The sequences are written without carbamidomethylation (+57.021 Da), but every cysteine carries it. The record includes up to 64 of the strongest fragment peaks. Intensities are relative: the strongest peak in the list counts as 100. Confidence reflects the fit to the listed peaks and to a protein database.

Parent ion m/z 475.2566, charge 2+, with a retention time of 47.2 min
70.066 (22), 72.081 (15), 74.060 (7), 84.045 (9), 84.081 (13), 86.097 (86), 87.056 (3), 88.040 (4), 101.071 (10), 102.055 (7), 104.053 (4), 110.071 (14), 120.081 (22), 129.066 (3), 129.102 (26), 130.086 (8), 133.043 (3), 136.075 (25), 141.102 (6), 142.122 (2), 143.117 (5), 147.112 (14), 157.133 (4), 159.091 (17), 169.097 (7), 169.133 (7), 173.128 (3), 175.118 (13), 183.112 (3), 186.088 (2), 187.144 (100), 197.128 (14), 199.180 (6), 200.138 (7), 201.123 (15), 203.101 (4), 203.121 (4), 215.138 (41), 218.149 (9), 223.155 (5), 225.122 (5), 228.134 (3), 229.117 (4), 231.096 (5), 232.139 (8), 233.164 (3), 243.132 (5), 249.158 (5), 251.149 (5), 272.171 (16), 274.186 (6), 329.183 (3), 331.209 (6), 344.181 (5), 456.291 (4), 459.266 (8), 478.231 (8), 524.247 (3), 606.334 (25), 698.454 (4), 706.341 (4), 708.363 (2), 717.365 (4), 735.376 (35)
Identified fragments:
- 72.081: V immonium
- 74.060: a1
- 84.045: E-H2O immonium
- 86.097: L/I immonium
- 101.071: Q immonium
- 102.055: E immonium
- 120.081: F immonium
- 175.118: y1
- 187.144: a2
- 197.128: b2-H2O
- 200.138: internal QV-CO
- 215.138: b2
- 225.122: internal LE-H2O
- 228.134: internal QV
- 232.139: y2
- 243.132: internal LE
- 331.209: y3
- 344.181: b3
- 459.266: y4
- 606.334: y5
- 717.365: y6-H2O
- 735.376: y6
Ranking:
- TLEFQVGR, very high, 99%
Modifications: none
Share of listed intensity explained: 58%
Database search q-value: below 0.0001
Protein: Phenylalanine--tRNA ligase beta subunit (A0A7M6UUY0)
Taxon: Nasonia vitripennis
Order not fixed by the main ion series: T1-L2

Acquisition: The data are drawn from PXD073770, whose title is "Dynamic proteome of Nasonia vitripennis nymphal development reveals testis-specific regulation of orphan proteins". Organism: Nasonia vitripennis. Peptides were produced with trypsin as the protease. MS used: Q Exactive HF.